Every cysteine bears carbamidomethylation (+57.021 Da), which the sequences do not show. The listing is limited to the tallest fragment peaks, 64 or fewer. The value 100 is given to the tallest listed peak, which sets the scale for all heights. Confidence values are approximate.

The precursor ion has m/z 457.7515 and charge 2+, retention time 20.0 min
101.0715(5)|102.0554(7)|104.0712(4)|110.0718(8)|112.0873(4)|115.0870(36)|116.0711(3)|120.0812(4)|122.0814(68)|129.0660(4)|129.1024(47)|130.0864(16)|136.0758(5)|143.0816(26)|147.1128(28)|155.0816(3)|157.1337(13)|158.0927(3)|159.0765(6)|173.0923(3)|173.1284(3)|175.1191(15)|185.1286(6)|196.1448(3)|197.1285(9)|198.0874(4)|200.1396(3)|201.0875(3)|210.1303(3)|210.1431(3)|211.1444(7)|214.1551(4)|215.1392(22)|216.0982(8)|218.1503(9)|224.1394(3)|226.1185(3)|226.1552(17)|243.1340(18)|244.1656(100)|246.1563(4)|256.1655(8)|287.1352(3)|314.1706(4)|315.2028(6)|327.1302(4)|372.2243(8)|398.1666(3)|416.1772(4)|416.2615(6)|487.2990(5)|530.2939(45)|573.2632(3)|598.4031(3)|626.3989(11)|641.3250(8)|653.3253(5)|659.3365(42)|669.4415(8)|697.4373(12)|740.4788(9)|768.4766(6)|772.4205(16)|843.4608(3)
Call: AALEASGAPK (prob. 0.99)
Mods: none
Formula: C39H67N11O14
Theoretical neutral mass: 913.4869 Da
Mass error: +1.7 ppm
Matched intensity: 68%
Backbone bonds with an ion: 8 of 9
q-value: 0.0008
Residues whose order the peaks leave open: A5-S6
Peaks accounted for:
* 101.0715 = internal GA-CO
* 102.0554 = imm(E)
* 115.0870 = a2
* 129.0660 = internal GA
* 129.1024 = y1-H2O
* 130.0864 = y1-NH3
* 143.0816 = b2
* 147.1128 = y1
* 157.1337 = internal AL-CO
* 159.0765 = internal AS
* 173.0923 = internal EA-CO
* 185.1286 = internal AL
* 198.0874 = internal ASG-H2O
* 201.0875 = internal EA
* 215.1392 = internal LE-CO
* 216.0982 = internal ASG
* 226.1185 = internal GAP
* 226.1552 = y2-H2O
* 243.1340 = internal LE
* 244.1656 = y2
* 256.1655 = b3
* 287.1352 = internal ASGA
* 314.1706 = internal ALE
* 315.2028 = y3
* 372.2243 = y4
* 530.2939 = y6
* 641.3250 = y7-H2O
* 653.3253 = b8-H2O
* 659.3365 = y7
* 772.4205 = y8
* 843.4608 = y9

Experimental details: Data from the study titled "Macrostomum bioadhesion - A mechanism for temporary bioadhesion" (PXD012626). Sample from Macrostomum lignano. The sample: strain: DV1. The digestion used trypsin. Acquisition: HCD on Q Exactive.